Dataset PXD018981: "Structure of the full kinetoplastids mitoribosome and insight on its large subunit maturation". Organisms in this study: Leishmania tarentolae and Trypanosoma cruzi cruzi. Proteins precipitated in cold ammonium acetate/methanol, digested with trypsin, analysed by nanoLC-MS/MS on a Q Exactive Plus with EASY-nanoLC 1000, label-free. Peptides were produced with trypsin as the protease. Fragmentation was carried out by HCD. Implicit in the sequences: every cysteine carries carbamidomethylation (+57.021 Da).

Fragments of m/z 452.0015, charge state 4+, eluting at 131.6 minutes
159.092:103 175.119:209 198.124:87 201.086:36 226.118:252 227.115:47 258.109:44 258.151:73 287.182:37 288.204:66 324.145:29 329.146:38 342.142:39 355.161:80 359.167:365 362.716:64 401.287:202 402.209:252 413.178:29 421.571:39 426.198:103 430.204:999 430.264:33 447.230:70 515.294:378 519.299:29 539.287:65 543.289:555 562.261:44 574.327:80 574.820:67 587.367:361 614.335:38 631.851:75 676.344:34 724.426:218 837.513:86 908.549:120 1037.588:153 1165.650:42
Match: SRDAIPQEALHWLLR
Chance of being right: 99%
Mods: none
Molecular formula: C81H129N25O22
Calculated monoisotopic mass: 1803.9744 Da
Precursor error: +1.4 ppm
Matched intensity: 95%
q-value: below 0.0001
From protein: Uncharacterized protein (LtaPh_2409100, A0A640KI98)
Organism: Leishmania tarentolae
Marked peaks: 175.119 -> y1 +R, 288.204 -> y2 +L, 401.287 -> y3 +L, 587.367 -> y4 +W, 724.426 -> y5 +H, 362.716 -> y5^2, 837.513 -> y6 +L, 908.549 -> y7 +A, 1037.588 -> y8 +E, 519.299 -> y8^2, 1165.650 -> y9 +Q, 631.851 -> y10^2 +P, 421.571 -> y10^3, 359.167 -> b3 +SRD, 430.204 -> b4 +A, 543.289 -> b5 +I, 574.327 -> y9-18^2, 574.820 -> y9-17^2, 227.115 -> b2-17, 342.142 -> b3-17, 413.178 -> b4-17, 402.209 -> a4, 515.294 -> a5, 198.124 -> internal PQ-28, 201.086 -> internal EA, 226.118 -> internal PQ, 258.109 -> internal QE, 324.145 -> internal HW, 329.146 -> internal QEA, 355.161 -> internal PQE, 426.198 -> internal PQEA, 539.287 -> internal PQEAL, 676.344 -> internal PQEALH, 159.092 -> imm W